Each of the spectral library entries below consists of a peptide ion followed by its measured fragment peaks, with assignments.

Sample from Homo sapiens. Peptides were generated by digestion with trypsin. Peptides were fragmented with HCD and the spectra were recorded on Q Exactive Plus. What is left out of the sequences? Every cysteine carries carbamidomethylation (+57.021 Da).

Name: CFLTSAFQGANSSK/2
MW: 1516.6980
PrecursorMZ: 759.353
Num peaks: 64
110.07 251
112.09 55
115.09 60
120.08 309 imm. F
127.09 52
129.10 602 y1-H2O
130.09 48 y1-NH3
133.04 142 a1
136.08 624
143.12 45
147.11 168 y1
159.08 68
159.09 71
169.10 47
169.13 43
171.08 51
175.12 421
185.09 53
185.16 47
187.14 68
189.10 53
199.18 82
201.12 140
215.14 672
216.14 56
217.10 72
229.12 50
242.11 44
243.13 356
246.15 51
249.16 53
258.02 931
263.08 43
280.11 999 a2
308.11 783 b2
326.14 50
343.16 47
421.19 364 b3
435.21 249
436.20 50
448.25 148
563.28 236 y6
691.33 74 y7
692.32 49
723.86 66
731.44 64
737.86 46
741.39 48
745.88 259
746.37 212
750.86 64
805.39 79
806.38 50
838.40 214 y8
899.44 333
900.42 135
909.43 147 y9
963.94 125
996.47 391 y10
1082.59 200
1097.53 408 y11
1098.51 206
1210.61 229 y12
1211.59 73
Confidence: 99%